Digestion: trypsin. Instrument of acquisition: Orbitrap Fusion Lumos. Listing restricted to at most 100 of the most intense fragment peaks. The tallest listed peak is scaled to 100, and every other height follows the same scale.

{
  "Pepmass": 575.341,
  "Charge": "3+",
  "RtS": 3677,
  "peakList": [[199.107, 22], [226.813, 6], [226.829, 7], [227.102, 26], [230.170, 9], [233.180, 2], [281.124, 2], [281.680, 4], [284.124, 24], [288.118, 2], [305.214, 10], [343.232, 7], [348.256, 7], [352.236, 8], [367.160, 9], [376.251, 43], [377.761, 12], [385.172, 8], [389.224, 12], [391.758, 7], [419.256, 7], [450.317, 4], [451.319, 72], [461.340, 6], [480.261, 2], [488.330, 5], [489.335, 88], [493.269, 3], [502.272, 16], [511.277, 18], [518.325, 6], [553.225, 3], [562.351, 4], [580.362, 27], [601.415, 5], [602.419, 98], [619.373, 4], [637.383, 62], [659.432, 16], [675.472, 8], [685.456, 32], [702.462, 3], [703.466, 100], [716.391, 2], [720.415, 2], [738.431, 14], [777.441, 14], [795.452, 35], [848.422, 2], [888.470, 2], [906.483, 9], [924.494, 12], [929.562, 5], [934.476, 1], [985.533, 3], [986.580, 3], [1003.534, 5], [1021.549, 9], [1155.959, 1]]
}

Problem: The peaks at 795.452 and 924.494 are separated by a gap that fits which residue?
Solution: The step is 129.042; glutamate (E) has residue mass 129.043 and matches it.

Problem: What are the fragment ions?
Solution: {"y1": 451.319, "y2": 580.362, "y3": 637.383, "y4": 738.431, "y5": 795.452, "y6": 924.494, "y7": 1021.549, "y7^2": 511.277, "b1": 376.251, "b2": 489.335, "b3": 602.419, "b4": 703.466, "b6": 929.562, "b7": 986.580, "y2-H2O": 562.351, "y2-H2O^2": 281.680, "y3-H2O": 619.373, "y4-H2O": 720.415, "y5-H2O": 777.441, "y5-H2O^2": 389.224, "y6-H2O": 906.483, "y7-H2O": 1003.534, "y7-H2O^2": 502.272, "b4-H2O": 685.456, "a1": 348.256, "a2": 461.340, "a4": 675.472, "TP internal": 199.107, "PE internal": 227.102, "PEG internal": 284.124, "EGT internal": 288.118, "TPEG internal": 385.172, "intact tag": 305.214}

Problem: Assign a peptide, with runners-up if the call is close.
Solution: [TMTpro]-ALLTPEGTGEK[TMTpro] [99%]

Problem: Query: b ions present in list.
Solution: b1, b2, b3, b4, b6 and b7.

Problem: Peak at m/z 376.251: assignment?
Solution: The peak at m/z 376.251 belongs to b1, i.e. the first residue (A), charge 1+.

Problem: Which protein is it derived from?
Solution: Chalcone isomerase domain-containing protein (Bd1761, Q6MM80), residues 39 to 49.